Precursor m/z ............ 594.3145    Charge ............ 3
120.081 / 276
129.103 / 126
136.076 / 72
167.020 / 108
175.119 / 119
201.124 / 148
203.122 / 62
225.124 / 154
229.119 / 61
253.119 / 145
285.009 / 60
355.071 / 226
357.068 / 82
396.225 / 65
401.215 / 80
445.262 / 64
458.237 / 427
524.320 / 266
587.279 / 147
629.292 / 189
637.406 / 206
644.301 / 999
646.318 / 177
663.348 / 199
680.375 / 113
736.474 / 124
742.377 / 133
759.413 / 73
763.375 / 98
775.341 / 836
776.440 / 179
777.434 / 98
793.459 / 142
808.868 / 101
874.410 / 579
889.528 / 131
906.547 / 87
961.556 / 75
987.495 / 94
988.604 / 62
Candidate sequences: {"[Acetyl]-DLKPANILVMGEGPER": 0.95}
PTMs: acetylation on the N-terminus
Calculated monoisotopic mass: 1779.9189 Da
Mass error: +1.5 ppm
Matched intensity: 51%
Backbone bonds with an ion: 8 of 15
Precursor neutral mass: 1779.922 Da
Fragment annotation:
120.081 / 276 none
129.103 / 126 none
136.076 / 72 none
167.020 / 108 none
175.119 / 119 y1
201.124 / 148 none
203.122 / 62 none
225.124 / 154 none
229.119 / 61 none
253.119 / 145 b2-18
285.009 / 60 none
355.071 / 226 none
357.068 / 82 none
396.225 / 65 internal PANI
401.215 / 80 y3
445.262 / 64 b8-18^2
458.237 / 427 y4
524.320 / 266 none
587.279 / 147 y5
629.292 / 189 none
637.406 / 206 none
644.301 / 999 y6
646.318 / 177 none
663.348 / 199 b6-18
680.375 / 113 none
736.474 / 124 none
742.377 / 133 none
759.413 / 73 none
763.375 / 98 none
775.341 / 836 y7
776.440 / 179 none
777.434 / 98 none
793.459 / 142 none
808.868 / 101 none
874.410 / 579 y8
889.528 / 131 none
906.547 / 87 none
961.556 / 75 none
987.495 / 94 y9
988.604 / 62 none

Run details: The sample was sourced from Homo sapiens. The sample was digested using trypsin. Acquired with HCD fragmentation.